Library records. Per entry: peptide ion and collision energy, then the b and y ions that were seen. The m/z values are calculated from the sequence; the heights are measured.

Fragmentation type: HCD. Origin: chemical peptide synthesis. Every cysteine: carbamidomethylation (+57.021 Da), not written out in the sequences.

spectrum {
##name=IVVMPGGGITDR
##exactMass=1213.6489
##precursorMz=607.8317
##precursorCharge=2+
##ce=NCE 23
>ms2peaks
1101.5721 (1) y11;
1040.5444 (1) b11;
1002.5037 (32) y10;
903.4353 (20) y9;
824.4698 (1) b9;
772.3948 (100) y8;
675.3420 (4) y7;
654.3643 (1) b7;
618.3206 (1) y6;
597.3429 (1) b6;
561.2991 (1) y5;
551.2897 (2) y11(2+);
540.3214 (1) b5;
504.2776 (1) y4;
501.7555 (7) y10(2+);
452.2213 (14) y9(2+);
443.2686 (17) b4;
391.1936 (1) y3;
386.7010 (27) y8(2+);
312.2282 (48) b3;
213.1598 (30) b2;
175.1190 (1) y1
}

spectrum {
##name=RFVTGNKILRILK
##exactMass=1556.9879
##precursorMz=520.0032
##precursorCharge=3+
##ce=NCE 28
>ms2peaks
883.6451 (4) y7;
803.4523 (30) b7;
755.5502 (61) y6;
706.4484 (79) b12(2+);
701.4507 (6) y12(2+);
675.3573 (47) b6;
649.9064 (24) b11(2+);
642.4661 (100) y5;
627.9164 (3) y11(2+);
593.3644 (17) b10(2+);
561.3143 (32) b5;
529.3820 (16) y4;
527.8584 (3) y9(2+);
515.3138 (8) b9(2+);
504.2929 (30) b4;
499.3477 (8) y8(2+);
458.7718 (72) b8(2+);
442.3262 (21) y7(2+);
403.2452 (27) b3;
402.2298 (9) b7(2+);
378.2787 (33) y6(2+);
373.2809 (3) y3;
304.1768 (4) b2;
260.1969 (11) y2;
252.6501 (1) b4(2+);
187.1441 (2) y3(2+);
147.1128 (55) y1
}

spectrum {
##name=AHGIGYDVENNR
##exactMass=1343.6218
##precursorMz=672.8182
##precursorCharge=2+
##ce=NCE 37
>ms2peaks
1136.5331 (92) y10;
1079.5116 (19) y9;
966.4276 (64) y8;
909.4061 (11) y7;
746.3428 (16) y6;
714.3206 (2) b7;
637.2996 (14) y11(2+);
631.3158 (52) y5;
532.2474 (7) y4;
436.2303 (3) b5;
407.1981 (1) b8(2+);
403.2048 (16) y3;
379.2088 (4) b4;
289.1619 (3) y2;
266.1248 (67) b3;
209.1033 (100) b2;
175.1190 (12) y1
}

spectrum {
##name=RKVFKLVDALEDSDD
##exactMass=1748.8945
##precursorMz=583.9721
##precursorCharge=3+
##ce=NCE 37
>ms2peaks
986.6146 (16) b8;
871.5876 (17) b7;
772.5192 (14) b6;
707.9062 (12) b12(2+);
659.4351 (17) b5;
650.3928 (10) b11(2+);
585.8715 (26) b10(2+);
529.3295 (48) b9(2+);
493.8109 (22) b8(2+);
436.2975 (26) b7(2+);
386.7632 (17) b6(2+);
249.0717 (50) y2;
134.0448 (100) y1
}

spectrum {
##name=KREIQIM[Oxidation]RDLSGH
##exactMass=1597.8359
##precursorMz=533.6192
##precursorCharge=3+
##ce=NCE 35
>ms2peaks
944.4619 (1) y8;
831.3777 (1) y7;
768.4727 (1) b6;
722.3904 (36) b12(2+);
693.8798 (5) b11(2+);
684.3423 (1) y6;
657.8271 (2) y11(2+);
655.3886 (5) b5;
650.3637 (2) b10(2+);
593.8217 (10) b9(2+);
593.3058 (1) y10(2+);
536.3082 (1) b8(2+);
527.3300 (2) b4;
472.7346 (1) y8(2+);
414.2459 (2) b3;
413.2143 (5) y4;
384.7400 (2) b6(2+);
342.6748 (2) y6(2+);
328.1979 (1) b5(2+);
300.1302 (7) y3;
285.2033 (3) b2;
213.0982 (18) y2;
156.0768 (100) y1
}

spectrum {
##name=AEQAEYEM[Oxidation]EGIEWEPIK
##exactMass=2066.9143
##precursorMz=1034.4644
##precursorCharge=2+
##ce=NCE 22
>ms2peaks
1921.8160 (5) b16;
1739.7833 (22) y14;
1711.6792 (35) b14;
1668.7462 (34) y13;
1582.6366 (19) b13;
1539.7036 (69) y12;
1396.5573 (18) b12;
1376.6403 (61) y11;
1267.5148 (27) b11;
1247.5977 (38) y10;
1154.4307 (9) b10;
1100.5623 (27) y9;
1097.4092 (22) b9;
998.9459 (2) y16(2+);
971.5197 (45) y8;
968.3666 (15) b8;
934.4246 (48) y15(2+);
914.4982 (7) y7;
870.3953 (6) y14(2+);
834.8767 (2) y13(2+);
821.3312 (18) b7;
801.4141 (56) y6;
692.2886 (24) b6;
672.3715 (31) y5;
529.2253 (36) b5;
486.2922 (39) y4;
400.1827 (30) b4;
357.2496 (100) y3;
329.1456 (40) b3;
201.0870 (10) b2;
147.1128 (12) y1
}

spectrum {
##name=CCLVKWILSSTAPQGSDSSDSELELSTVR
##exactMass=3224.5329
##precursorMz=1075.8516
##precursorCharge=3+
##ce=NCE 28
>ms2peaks
1806.8352 (23) y17;
1581.7239 (24) y15;
1524.7024 (8) y14;
1437.6704 (9) y13;
1419.7123 (11) b12;
1396.7010 (2) y26(2+);
1348.6752 (3) b11;
1322.6434 (19) y12;
1247.6276 (3) b10;
1235.6113 (14) y11;
1160.5955 (5) b9;
1148.5793 (13) y10;
1073.5635 (13) b8;
1033.5524 (20) y9;
960.4794 (15) b7;
946.5204 (8) y8;
939.4398 (11) y18(2+);
903.9213 (100) y17(2+);
855.3948 (4) y16(2+);
847.3953 (9) b6;
817.4778 (12) y7;
704.3937 (12) y6;
661.3160 (3) b5;
580.8014 (5) b9(2+);
575.3511 (14) y5;
537.2853 (4) b8(2+);
533.2211 (15) b4;
480.7433 (3) b7(2+);
462.2671 (18) y4;
434.1526 (22) b3;
375.2350 (7) y3;
321.0686 (10) b2;
274.1874 (3) y2;
175.1190 (13) y1
}

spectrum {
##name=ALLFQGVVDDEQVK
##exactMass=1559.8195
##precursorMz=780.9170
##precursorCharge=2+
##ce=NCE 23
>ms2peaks
1414.7213 (7) b13;
1376.7056 (9) y12;
1315.6528 (4) b12;
1263.6216 (36) y11;
1116.5531 (46) y10;
988.4946 (100) y9;
943.5247 (5) b9;
931.4731 (16) y8;
832.4047 (53) y7;
828.4978 (9) b8;
745.3985 (5) y13(2+);
733.3363 (30) y6;
729.4294 (18) b7;
688.8564 (36) y12(2+);
632.3144 (46) y11(2+);
630.3610 (7) b6;
618.3093 (7) y5;
573.3395 (23) b5;
558.7802 (12) y10(2+);
503.2824 (8) y4;
445.2809 (20) b4;
298.2125 (44) b3;
246.1812 (6) y2;
185.1284 (21) b2;
147.1128 (9) y1
}